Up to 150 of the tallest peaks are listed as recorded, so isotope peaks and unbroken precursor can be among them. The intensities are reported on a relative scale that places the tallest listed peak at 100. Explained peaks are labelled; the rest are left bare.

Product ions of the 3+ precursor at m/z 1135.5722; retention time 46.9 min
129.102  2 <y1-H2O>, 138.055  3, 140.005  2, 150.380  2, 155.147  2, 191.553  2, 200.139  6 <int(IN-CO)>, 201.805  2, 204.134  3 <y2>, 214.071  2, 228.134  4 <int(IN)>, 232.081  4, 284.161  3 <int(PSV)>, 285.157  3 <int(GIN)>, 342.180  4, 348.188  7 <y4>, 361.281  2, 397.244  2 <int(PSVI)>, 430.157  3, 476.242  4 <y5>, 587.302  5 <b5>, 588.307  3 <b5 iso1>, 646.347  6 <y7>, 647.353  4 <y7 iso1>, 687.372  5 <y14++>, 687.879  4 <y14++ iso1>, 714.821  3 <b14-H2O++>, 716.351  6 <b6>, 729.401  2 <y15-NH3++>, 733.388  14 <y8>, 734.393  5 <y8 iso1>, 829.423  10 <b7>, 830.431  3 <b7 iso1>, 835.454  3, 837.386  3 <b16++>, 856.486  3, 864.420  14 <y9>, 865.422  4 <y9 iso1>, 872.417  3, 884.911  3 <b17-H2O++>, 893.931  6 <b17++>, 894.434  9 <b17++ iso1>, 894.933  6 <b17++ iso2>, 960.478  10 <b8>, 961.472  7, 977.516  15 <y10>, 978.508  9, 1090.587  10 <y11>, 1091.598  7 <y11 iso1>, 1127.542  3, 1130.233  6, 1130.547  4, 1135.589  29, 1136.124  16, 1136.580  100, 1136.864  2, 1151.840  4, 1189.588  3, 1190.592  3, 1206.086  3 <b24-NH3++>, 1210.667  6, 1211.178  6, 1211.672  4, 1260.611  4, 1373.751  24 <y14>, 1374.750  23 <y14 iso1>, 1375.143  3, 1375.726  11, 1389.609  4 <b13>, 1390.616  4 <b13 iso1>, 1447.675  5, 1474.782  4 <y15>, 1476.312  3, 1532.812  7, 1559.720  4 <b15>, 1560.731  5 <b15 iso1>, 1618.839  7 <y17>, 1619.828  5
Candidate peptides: {"KDELTELMGGDAEGINLSGTPSVILMSGLQGSGK": "99%"}
PTMs: none
Elemental formula: C143H242N38O53S2
Matched intensity: 49%
Backbone bonds with an ion: 18 of 33
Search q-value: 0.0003
Precursor neutral mass: 3403.695 Da
Termini: one end was not made by the enzyme

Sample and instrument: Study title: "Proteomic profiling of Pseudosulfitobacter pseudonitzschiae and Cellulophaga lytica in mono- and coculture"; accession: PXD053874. Species in the dataset: Cellulophaga lytica and Pseudosulfitobacter pseudonitzschiae. The sample: material: cells from agar colonies; medium: RMAR agar (1.2% agar). The peptides come from proteins digested with trypsin. Recorded with HCD fragmentation (instrument: Orbitrap Exploris 480).